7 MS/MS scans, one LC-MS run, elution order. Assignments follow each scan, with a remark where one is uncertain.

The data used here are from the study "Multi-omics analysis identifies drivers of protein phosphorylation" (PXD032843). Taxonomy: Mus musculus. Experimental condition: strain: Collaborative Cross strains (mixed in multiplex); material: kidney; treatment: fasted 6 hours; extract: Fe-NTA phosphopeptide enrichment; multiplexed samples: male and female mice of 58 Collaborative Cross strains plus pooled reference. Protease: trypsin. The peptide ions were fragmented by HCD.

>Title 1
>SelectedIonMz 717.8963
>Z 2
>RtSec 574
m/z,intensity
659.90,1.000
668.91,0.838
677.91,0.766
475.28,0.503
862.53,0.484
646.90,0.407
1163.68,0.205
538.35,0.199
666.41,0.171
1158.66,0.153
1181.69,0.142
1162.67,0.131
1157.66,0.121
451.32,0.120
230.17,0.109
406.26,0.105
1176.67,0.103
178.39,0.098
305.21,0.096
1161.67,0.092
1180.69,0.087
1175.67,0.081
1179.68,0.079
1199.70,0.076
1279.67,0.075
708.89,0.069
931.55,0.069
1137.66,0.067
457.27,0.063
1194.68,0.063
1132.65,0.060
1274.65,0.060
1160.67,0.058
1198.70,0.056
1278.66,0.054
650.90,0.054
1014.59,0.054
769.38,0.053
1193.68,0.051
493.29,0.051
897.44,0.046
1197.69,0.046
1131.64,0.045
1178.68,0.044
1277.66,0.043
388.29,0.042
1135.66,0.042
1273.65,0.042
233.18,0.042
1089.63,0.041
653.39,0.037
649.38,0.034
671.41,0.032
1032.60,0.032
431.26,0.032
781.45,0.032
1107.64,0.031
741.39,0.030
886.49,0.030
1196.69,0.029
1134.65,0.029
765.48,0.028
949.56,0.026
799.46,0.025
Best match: [TMTpro]-TS[Phospho]PVQSK[TMTpro]
Posterior probability: 99%
Assignments: intact tag = 305.21, b1 = 406.26, y1 = 451.32, b2-H3PO4 = 475.28, y2 = 538.35, y3-NH3 = 649.38, y3 = 666.41, p-H3PO4++ = 668.91, b4-H3PO4 = 671.41, p-H2O++ = 708.89, a4 = 741.39, y4 = 765.48, b4 = 769.38, b5-H3PO4 = 799.46, y5 = 862.53, b6-H3PO4 = 886.49, b5 = 897.44, y6-H3PO4 = 931.55

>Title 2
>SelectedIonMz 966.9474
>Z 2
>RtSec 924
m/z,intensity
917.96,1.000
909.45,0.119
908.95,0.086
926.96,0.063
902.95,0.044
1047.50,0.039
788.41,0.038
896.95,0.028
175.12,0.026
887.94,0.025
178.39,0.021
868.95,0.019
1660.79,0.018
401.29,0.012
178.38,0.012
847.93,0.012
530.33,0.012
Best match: [TMTpro]-S[Phospho]SGREEDEEELLR
Posterior probability: 50%
Not ruled out: [TMTpro]-SS[Phospho]GREEDEEELLR (prob. 40%)
Same sequence; the site is what is uncertain.
Assignments (top candidate): y1 = 175.12, y3 = 401.29, y4 = 530.33, y6 = 788.41, p-H3PO4++ = 917.96, b7-H3PO4 = 1047.50, b12-H3PO4 = 1660.79

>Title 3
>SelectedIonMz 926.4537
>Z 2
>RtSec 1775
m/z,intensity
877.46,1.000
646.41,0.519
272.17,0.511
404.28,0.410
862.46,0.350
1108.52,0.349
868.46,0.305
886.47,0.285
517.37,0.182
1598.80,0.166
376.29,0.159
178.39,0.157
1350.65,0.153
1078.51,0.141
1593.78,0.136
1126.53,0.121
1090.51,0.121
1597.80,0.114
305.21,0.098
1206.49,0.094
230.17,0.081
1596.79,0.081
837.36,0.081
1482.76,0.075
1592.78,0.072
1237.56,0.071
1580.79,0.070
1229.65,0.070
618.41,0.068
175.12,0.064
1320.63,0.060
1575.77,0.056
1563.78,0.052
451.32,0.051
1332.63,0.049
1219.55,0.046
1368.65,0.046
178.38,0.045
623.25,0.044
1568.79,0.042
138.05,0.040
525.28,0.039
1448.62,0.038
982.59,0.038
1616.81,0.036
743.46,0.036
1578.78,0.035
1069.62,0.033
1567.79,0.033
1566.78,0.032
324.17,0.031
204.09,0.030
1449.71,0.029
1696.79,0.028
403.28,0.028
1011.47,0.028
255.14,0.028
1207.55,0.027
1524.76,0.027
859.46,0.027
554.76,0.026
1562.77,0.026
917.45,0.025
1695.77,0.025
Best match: [TMTpro]-VIEPPAASC[Carbamidomethyl]PSS[Phospho]PR
Posterior probability: 95%
Assignments: y1 = 175.12, y2-NH3 = 255.14, y2 = 272.17, intact tag = 305.21, a1 = 376.29, b1 = 404.28, b2 = 517.37, y5-H3PO4 = 525.28, y11-H3PO4++ = 554.76, a3 = 618.41, y5 = 623.25, b3 = 646.41, b4 = 743.46, p-H3PO4++ = 877.46, p-H2O++ = 917.45, b7 = 982.59, y10-H3PO4 = 1011.47, b8 = 1069.62, y11-H3PO4 = 1108.52, y11 = 1206.49, b9 = 1229.65, y12-H3PO4 = 1237.56, y13-H3PO4 = 1350.65, y13 = 1448.62, b12-H3PO4 = 1482.76

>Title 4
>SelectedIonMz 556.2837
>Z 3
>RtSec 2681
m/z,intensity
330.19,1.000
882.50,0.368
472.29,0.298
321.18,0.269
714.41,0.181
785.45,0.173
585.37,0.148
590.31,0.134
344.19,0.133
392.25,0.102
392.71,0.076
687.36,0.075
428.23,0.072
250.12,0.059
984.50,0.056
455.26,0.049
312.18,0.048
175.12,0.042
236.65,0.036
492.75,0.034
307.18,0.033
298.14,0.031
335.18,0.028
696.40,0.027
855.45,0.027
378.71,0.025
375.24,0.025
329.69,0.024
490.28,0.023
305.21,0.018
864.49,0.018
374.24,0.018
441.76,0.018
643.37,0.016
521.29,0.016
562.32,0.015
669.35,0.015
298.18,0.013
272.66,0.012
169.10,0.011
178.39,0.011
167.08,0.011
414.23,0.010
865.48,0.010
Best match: [TMTpro]-SES[Phospho]PPAELPSLR
Posterior probability: 99%
Assignments: internal PA = 169.10, y1 = 175.12, y4++ = 236.65, internal PAE = 298.14, internal LPS = 298.18, intact tag = 305.21, y3 = 375.24, b1 = 392.25, y8++ = 441.76, y4-NH3 = 455.26, y4 = 472.29, y9++ = 490.28, b2 = 521.29, y5 = 585.37, b3-H3PO4 = 590.31, b4-H3PO4 = 687.36, y6-H2O = 696.40, y6 = 714.41, y7 = 785.45, b6-H3PO4 = 855.45, y8-H2O = 864.49, y8-NH3 = 865.48, y8 = 882.50, b7-H3PO4 = 984.50

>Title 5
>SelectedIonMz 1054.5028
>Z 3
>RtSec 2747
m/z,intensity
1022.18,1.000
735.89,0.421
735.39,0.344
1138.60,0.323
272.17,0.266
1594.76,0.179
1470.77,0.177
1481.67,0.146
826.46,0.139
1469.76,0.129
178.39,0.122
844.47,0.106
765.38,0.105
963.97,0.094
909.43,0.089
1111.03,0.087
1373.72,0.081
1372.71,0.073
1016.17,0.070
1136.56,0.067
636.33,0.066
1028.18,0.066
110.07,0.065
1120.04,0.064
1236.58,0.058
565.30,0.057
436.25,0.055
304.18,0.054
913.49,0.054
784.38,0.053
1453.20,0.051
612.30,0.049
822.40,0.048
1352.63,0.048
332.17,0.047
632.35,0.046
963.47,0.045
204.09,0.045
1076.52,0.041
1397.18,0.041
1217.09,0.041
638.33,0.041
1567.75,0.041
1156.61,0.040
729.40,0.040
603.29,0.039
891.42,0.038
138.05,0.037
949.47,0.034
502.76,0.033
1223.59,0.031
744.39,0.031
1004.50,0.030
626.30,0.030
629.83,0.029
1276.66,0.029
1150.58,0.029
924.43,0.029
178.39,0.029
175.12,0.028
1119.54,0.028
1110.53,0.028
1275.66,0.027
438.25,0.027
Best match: [TMTpro]-MEAEGSLNSEELPPHPQSPPPPPS[Phospho]PR
Posterior probability: 99%
Assignments: immonium H = 110.07, y1 = 175.12, y2 = 272.17, internal PPH = 332.17, b1 = 436.25, y4-H3PO4 = 438.25, b2 = 565.30, y6-H3PO4 = 632.35, b3 = 636.33, y12-H3PO4++ = 638.33, y7-H3PO4 = 729.40, y14-H3PO4++ = 735.39, y14-H3PO4++ M+1 = 735.89, b4 = 765.38, y14++ = 784.38, b5 = 822.40, y8-H3PO4 = 826.46, b6-H2O = 891.42, b6 = 909.43, y9-H3PO4 = 913.49, y8 = 924.43, b15++ = 963.47, b15++ M+1 = 963.97, b7-H2O = 1004.50, b18-H2O++ = 1110.53, b18-NH3++ = 1111.03, b18++ = 1119.54, b18++ M+1 = 1120.04, b8 = 1136.56, y11-H3PO4 = 1138.60, b9 = 1223.59, y11 = 1236.58, y12-H3PO4 = 1275.66, y12-H3PO4 M+1 = 1276.66, b10 = 1352.63, y13-H3PO4 = 1372.71, y13-H3PO4 M+1 = 1373.72, y14-H3PO4 = 1469.76, y14-H3PO4 M+1 = 1470.77, b11 = 1481.67, y14 = 1567.75, b12 = 1594.76

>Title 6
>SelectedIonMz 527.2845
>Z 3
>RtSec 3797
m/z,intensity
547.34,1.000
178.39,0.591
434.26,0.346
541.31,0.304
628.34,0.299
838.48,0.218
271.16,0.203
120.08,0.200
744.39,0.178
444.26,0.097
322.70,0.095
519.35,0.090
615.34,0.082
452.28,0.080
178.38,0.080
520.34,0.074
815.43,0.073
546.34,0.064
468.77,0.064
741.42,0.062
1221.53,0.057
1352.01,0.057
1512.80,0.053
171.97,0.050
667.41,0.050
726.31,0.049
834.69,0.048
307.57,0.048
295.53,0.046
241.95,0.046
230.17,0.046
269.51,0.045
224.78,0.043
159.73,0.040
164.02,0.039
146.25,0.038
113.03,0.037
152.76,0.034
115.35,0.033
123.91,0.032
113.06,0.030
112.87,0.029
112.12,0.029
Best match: [TMTpro]-ELPPLSPS[Phospho]LSR
Posterior probability: 55%
Not ruled out: [TMTpro]-ELPPLSPSLS[Phospho]R (prob. 45%)
Same sequence; the site is what is uncertain.
Assignments (top candidate): y5-H3PO4++ = 271.16, b1 = 434.26, y4-H3PO4 = 444.26, a2 = 519.35, y5-H3PO4 = 541.31, b2 = 547.34, y6-H3PO4 = 628.34, y6 = 726.31, b4 = 741.42, y8-H3PO4 = 838.48

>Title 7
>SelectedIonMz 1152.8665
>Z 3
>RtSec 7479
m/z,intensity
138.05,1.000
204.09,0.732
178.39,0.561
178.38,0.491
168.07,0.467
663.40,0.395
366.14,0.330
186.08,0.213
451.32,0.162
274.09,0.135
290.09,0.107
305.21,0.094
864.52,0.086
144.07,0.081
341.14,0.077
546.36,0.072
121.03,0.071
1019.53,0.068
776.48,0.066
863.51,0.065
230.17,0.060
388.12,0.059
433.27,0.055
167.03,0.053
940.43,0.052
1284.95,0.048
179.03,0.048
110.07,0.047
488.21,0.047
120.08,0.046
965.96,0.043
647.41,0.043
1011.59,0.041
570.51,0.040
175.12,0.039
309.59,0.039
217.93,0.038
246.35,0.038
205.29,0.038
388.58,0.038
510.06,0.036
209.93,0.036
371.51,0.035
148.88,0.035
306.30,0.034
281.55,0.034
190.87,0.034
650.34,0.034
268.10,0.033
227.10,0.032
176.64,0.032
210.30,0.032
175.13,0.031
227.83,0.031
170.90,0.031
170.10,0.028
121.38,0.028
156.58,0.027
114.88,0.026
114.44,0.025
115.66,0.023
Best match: [TMTpro]-QITQEDDDS[Phospho]DEEVAPENFFSLPDK[TMTpro]
Posterior probability: 60%
Not ruled out: [TMTpro]-QITQEDDDSDEEVAPENFFS[Phospho]LPDK[TMTpro] (prob. 30%)
Same sequence; the site is what is uncertain.
Assignments (top candidate): immonium F = 120.08, intact tag = 305.21, b1 = 433.27, y1 = 451.32, b2 = 546.36, b3 = 647.41, y3 = 663.40, y4 = 776.48, y5 = 863.51, b6 = 1019.53